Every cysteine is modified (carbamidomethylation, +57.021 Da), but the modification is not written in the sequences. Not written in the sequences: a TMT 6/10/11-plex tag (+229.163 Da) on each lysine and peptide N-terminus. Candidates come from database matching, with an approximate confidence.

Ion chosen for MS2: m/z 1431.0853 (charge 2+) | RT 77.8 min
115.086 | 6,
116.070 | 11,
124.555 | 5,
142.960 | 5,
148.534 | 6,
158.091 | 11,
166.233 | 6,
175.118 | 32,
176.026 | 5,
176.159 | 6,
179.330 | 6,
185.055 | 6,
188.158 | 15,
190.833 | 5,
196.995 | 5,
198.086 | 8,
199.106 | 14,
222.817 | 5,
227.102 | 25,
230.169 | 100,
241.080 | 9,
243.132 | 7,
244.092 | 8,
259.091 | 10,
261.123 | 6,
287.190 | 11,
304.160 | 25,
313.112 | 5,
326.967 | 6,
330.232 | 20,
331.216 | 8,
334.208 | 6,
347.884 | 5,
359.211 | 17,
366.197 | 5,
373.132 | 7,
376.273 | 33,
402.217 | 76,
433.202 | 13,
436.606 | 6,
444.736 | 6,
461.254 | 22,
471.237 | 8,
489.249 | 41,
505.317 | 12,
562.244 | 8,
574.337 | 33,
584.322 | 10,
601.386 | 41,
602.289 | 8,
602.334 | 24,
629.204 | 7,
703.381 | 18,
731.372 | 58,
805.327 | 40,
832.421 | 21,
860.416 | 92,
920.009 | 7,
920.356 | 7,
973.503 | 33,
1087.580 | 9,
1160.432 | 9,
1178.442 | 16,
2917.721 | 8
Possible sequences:
1) GDSIEEILADS[+79.9663]EDEEDNEEEER - 0.99
Theoretical neutral mass: 2860.1498 Da; Matched intensity: 68%; Source protein: RRP12-like protein (RRP12, Q5JTH9); Position in protein: 1070-1091; Organism: Homo sapiens; Neutral mass: 2860.156 Da; Order not shown by the fragments: L8-D13, N17-E18
Fragment assignments: 158.09 y1-NH3; 175.12 y1; 230.17 intact tag; 241.08 internal-EE-H2O; 243.13 internal-IE; 244.09 internal-NE; 259.09 internal-EE; 287.19 b1; 304.16 y2; 373.13 internal-NEE; 402.22 b2; 433.20 y3; 461.25 a3; 471.24 b3-H2O; 489.25 b3; 562.24 y4; 574.34 a4; 584.32 b4-H2O; 602.33 b4; 703.38 a5; 731.37 b5; 805.33 y6; 832.42 a6; 860.42 b6; 920.36 y7; 973.50 b7; 1160.43 y9-H2O; 1178.44 y9

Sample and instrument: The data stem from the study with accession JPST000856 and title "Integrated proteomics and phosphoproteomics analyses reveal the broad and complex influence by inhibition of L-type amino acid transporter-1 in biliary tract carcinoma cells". The sample derives from Homo sapiens. Sample details: strain: KKU-100; material: biliary tract cancer cells; extract: IMAC phosphopeptide enrichment. Digest: trypsin. Spectra were acquired on Q Exactive.